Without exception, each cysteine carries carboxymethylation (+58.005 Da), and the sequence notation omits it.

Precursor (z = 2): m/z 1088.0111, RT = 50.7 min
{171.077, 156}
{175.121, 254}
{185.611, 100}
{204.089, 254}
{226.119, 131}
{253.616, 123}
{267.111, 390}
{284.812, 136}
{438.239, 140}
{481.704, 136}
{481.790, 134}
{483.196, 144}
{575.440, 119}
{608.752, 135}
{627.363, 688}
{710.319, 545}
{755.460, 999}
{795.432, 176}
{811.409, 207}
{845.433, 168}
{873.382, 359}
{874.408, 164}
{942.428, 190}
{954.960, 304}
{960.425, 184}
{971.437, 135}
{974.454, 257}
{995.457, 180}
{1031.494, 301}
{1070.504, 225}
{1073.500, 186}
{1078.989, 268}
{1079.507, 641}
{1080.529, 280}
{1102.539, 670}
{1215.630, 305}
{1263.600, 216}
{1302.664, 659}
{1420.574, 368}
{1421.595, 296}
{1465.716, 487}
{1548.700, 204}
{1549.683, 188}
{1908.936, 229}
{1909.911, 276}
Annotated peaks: y1 +R 175.121; y5 627.363; y6 +K 755.460; y8 +CD 1031.494; y9 +A 1102.539; y10 +I 1215.630; y11 +S 1302.664; y12 +Y 1465.716; y16 1908.936; y16(2+) 954.960; b2 +HE 267.111; b4 +SE 483.196; b6 +NL 710.319; b7 +Y 873.382; b8 +S 960.425; b9 +I 1073.500; b12 +ACD 1420.574; b13 +K 1548.700; b16-H2O(2+) 942.428; precursor-NH3(2+) 1079.507; int. PQ 226.119
Call: HESENLYSIACDKPQQVR - almost certain
Modified residues: only the fixed ones; Mass error: +0.7 ppm; Intensity explained: 65%; Backbone bonds with an ion: 10 of 17; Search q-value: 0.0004; Precursor neutral mass: 2174.008 Da; Residues the ladder does not order: H1-E2, S3-E4, N5-L6, C11-D12, P14-V17

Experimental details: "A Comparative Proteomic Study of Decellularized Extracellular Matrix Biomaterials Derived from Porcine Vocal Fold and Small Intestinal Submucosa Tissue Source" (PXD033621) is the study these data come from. Sampled organism(s): Sus scrofa. Sample details: material: small intestinal submucosa; treatment: decellularized (commercial). The protease used was trypsin. For these measurements the instrument was Orbitrap Fusion.